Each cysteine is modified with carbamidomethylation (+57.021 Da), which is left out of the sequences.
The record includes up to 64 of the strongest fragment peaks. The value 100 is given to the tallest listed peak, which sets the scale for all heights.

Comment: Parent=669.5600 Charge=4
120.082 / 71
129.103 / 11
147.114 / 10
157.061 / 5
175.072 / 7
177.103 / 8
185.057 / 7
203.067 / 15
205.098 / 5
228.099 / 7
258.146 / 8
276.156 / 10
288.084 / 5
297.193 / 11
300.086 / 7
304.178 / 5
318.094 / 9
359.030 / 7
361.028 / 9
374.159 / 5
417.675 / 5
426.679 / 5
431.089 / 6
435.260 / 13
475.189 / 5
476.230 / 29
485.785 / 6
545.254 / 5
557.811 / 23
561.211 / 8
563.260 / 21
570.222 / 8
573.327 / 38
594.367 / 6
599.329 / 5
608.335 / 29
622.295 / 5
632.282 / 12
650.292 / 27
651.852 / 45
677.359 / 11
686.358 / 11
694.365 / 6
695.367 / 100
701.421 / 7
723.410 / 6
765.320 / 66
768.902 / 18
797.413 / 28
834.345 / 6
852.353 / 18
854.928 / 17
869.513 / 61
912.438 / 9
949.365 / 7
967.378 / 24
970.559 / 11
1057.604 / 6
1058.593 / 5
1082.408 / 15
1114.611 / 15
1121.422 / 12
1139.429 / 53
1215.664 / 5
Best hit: RFGDSSDSDN[+0.9840]GFSSTGSTPAKPTVEK, confident
Formula: C111H171N31O46; Theoretical neutral mass: 2674.1994 Da; Bond coverage: 19 of 25; Species: Homo sapiens; Residues whose order the peaks leave open: R1-F2, G3-D4, G16-S17, P19-A20, P22-V24
Interpreted peaks: 120.08 is F immonium, 129.10 is y1-H2O, 147.11 is y1, 157.06 is int. SS-H2O, 175.07 is int. SS, 177.10 is int. FG-CO, 185.06 is int. DS-H2O, 203.07 is int. DS, 205.10 is int. FG, 258.15 is y2-H2O, 276.16 is y2, 288.08 is int. DN[+0.9840]G, 297.19 is int. PAK, 300.09 is int. DSD-H2O, 304.18 is b2, 318.09 is int. DSD, 374.16 is b7-H2O++, 417.68 is b8-H2O++, 426.68 is b8++, 435.26 is y8++, 475.19 is b9-H2O++, 476.23 is b4, 485.79 is y9++, 545.25 is b5-H2O, 557.81 is y11++, 561.21 is b11-H2O++, 563.26 is b5, 570.22 is b11++, 573.33 is y5, 594.37 is int. PAKPTV, 599.33 is y12-H2O++, 608.34 is y12++, 622.30 is a6, 632.28 is b6-H2O, 650.29 is b6, 651.85 is y13++, 686.36 is y14-H2O++, 695.37 is y14++, 701.42 is y6, 765.32 is b7, 768.90 is y15++, 797.41 is y16++, 834.35 is b8-H2O, 852.35 is b8, 854.93 is y17++, 869.51 is y8, 912.44 is y18++, 949.37 is b9-H2O, 967.38 is b9, 970.56 is y9, 1082.41 is b10, 1114.61 is y11, 1121.42 is b11-H2O, 1139.43 is b11, 1215.66 is y12

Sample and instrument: The sample was taken from Homo sapiens. For digestion, trypsin was used. Fragmentation mode: HCD.